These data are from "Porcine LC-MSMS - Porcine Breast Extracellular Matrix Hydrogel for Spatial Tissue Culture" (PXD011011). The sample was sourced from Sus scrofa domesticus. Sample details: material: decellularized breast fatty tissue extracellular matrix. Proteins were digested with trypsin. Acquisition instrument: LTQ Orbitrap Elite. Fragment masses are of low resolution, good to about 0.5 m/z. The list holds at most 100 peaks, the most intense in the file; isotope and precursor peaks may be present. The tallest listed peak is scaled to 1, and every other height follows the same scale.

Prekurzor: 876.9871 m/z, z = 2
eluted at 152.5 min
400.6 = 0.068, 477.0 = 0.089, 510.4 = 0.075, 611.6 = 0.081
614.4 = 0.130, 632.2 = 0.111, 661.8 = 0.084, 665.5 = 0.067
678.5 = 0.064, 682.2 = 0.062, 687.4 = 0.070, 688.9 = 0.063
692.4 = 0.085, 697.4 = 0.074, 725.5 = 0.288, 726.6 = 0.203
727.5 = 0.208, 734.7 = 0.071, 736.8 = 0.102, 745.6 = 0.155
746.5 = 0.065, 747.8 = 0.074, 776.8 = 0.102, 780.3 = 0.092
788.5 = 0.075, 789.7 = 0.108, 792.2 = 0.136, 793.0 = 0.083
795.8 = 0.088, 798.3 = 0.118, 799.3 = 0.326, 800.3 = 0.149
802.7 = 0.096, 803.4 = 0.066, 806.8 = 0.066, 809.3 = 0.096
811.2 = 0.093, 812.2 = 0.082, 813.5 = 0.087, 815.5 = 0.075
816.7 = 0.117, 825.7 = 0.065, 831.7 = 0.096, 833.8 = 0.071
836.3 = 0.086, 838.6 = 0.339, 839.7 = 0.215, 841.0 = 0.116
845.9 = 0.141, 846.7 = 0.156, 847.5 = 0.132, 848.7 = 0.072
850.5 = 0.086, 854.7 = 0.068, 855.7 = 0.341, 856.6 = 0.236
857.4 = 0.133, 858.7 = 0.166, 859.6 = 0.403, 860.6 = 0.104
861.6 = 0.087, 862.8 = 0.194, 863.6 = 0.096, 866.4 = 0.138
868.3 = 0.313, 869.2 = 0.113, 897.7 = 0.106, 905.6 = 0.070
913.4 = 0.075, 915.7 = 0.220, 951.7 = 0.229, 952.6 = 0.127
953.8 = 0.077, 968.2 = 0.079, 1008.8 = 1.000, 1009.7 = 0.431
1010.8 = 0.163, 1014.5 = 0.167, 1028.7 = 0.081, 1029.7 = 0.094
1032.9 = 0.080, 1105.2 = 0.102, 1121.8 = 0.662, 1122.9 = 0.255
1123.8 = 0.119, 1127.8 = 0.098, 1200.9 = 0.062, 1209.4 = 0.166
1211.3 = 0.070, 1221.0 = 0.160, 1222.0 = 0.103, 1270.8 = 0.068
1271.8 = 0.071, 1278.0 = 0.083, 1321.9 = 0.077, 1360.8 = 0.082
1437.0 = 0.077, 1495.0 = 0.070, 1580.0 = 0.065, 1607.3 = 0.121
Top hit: GVC[Carbamidomethyl]DTVLGLLNTHLIK - secure, 99%
Modifications: carbamidomethylation on C3
Elemental formula: C77H133N21O23S
Theoretical neutral mass: 1751.9604 Da
Backbone bonds with an ion: 11 of 15
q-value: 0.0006
Protein match: Stratifin (SFN, A0A8D0RRT7)
Protein positions: 94-109
Protein's organism: Sus scrofa
Precursor neutral mass: 1751.960 Da
Peaks accounted for: 1008.8 is y9, 1121.8 is y10, 1009.7 is y9 isotope, 838.6 is y7, 799.3 is y14++, 868.3 is precursor-H2O++, 725.5 is y6, 1122.9 is y10 isotope, 951.7 is y8, 915.7 is b9, 839.7 is y7 isotope, 727.5 is b7-H2O, 1221.0 is y11, 745.6 is b7, 614.4 is b6-H2O, 952.6 is y8 isotope, 632.2 is b6, 897.7 is b9-H2O, 1222.0 is y11 isotope, 802.7 is b8, 661.8 is y12++, 1028.7 is b10, 611.6 is y5, 1321.9 is y12, 1437.0 is y13, 510.4 is y4, 746.5 is b7 isotope, 1580.0 is y14-NH3